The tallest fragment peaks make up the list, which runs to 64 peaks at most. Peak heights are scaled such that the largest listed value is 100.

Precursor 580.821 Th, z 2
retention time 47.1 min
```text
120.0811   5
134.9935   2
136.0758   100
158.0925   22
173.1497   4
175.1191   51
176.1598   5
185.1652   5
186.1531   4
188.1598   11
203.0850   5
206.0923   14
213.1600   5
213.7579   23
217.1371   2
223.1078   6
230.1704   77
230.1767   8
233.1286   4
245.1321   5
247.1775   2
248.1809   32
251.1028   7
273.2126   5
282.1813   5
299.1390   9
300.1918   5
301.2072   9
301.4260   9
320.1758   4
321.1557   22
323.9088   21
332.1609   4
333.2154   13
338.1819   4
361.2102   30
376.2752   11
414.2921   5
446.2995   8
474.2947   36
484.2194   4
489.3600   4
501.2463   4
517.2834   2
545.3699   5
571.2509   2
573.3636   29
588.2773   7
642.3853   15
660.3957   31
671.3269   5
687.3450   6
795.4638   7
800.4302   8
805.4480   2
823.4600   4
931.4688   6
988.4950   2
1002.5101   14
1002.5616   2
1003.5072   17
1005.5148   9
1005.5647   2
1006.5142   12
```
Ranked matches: {"[TMT6plex]-MLVSYYR": "99%"}
Modifications: a TMT 6/10/11-plex tag on the N-terminus
Explained intensity: 65%
Protein: WASH complex subunit 5 (Washc5, Q8C2E7)
Taxon: Mus musculus
Observed mass: 1159.627 Da
Interpreted peaks: {"136.0758": "imm. Y", "158.0925": "y1-NH3", "175.1191": "y1", "185.1652": "internal LV-CO", "213.1600": "internal LV", "223.1078": "internal SY-CO", "230.1704": "intact tag", "251.1028": "internal SY", "282.1813": "internal LVS-H2O", "300.1918": "internal LVS", "321.1557": "y2-NH3", "333.2154": "a1", "338.1819": "y2", "361.2102": "b1", "446.2995": "a2", "474.2947": "b2", "484.2194": "y3-NH3", "501.2463": "y3", "545.3699": "a3", "571.2509": "y4-NH3", "573.3636": "b3", "588.2773": "y4", "642.3853": "b4-H2O", "660.3957": "b4", "687.3450": "y5", "795.4638": "a5", "800.4302": "y6", "805.4480": "b5-H2O", "823.4600": "b5"}

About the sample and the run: Sample: Mus musculus. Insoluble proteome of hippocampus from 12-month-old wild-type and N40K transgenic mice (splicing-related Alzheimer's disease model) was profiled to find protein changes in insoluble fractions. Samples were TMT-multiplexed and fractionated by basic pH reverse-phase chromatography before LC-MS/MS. Sample details: run type: fraction series; material: hippocampus; time: 12 months of age; extract: RIPA-insoluble fraction (8 M urea, 2% SDS); tmt mix: wild type and N40K transgenic; fraction: 32. Proteins were digested with trypsin. Instrument and fragmentation method: Q Exactive HF, HCD.